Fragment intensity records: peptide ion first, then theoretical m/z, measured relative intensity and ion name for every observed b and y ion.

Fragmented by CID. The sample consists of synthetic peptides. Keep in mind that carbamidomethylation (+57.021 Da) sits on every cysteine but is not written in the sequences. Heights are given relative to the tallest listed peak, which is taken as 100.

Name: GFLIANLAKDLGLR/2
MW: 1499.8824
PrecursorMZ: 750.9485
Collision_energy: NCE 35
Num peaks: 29
288.203 2 y2
318.181 28 b3
345.224 9 y3
386.737 2 y7 2+
431.265 6 b4
443.279 1 y8 2+
458.309 100 y4
500.301 6 y9 2+
502.302 4 b5
535.819 20 y10 2+
573.336 36 y5
592.362 33 y11 2+
616.345 4 b6
648.904 29 y12 2+
701.430 37 y6
722.438 2 y13 2+
729.429 9 b7
772.468 73 y7
800.466 6 b8
885.552 31 y8
928.561 1 b9
999.595 64 y9
1043.588 64 b10
1070.632 89 y10
1156.672 6 b11
1183.716 20 y11
1213.694 2 b12
1296.800 2 y12
1326.778 4 b13

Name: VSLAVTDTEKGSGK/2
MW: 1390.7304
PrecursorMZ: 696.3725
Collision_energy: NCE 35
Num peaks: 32
204.134 2 y2
291.166 1 y3
300.192 6 b3
348.188 10 y4
371.229 24 b4
411.204 3 y8 2+
461.727 5 y9 2+
470.297 11 b5
476.283 12 y5
511.262 10 y10 2+
522.782 4 b10 2+
546.780 33 y11 2+
551.293 6 b11 2+
571.345 4 b6
594.809 9 b12 2+
603.322 55 y12 2+
605.325 9 y6
623.320 5 b13 2+
646.838 18 y13 2+
686.372 5 b7
706.373 19 y7
787.420 3 b8
821.400 29 y8
916.462 4 b9
922.448 100 y9
1021.516 45 y10
1044.557 2 b10
1092.553 20 y11
1101.579 3 b11
1188.611 6 b12
1205.637 5 y12
1245.632 5 b13

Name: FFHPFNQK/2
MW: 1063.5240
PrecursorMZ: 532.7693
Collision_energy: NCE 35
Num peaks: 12
295.144 4 b2
317.171 1 y5 2+
385.701 94 y6 2+
389.214 3 y3
432.203 58 b3
459.716 6 b7 2+
536.283 1 y4
633.336 100 y5
676.324 2 b5
770.394 21 y6
790.367 2 b6
918.426 2 b7

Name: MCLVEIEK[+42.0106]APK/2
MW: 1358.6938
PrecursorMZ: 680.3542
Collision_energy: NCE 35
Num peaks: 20
244.166 14 y2
292.078 27 b2
315.203 18 y3
405.162 41 b3
485.308 21 y4
504.231 29 b4
534.819 2 y9 2+
614.351 50 y5
614.834 14 y10 2+
633.273 16 b5
727.435 36 y6
746.358 18 b6
856.477 100 y7
875.400 11 b7
955.546 66 y8
1045.506 26 b8
1068.630 58 y9
1116.543 34 b9
1213.596 2 b10
1228.661 4 y10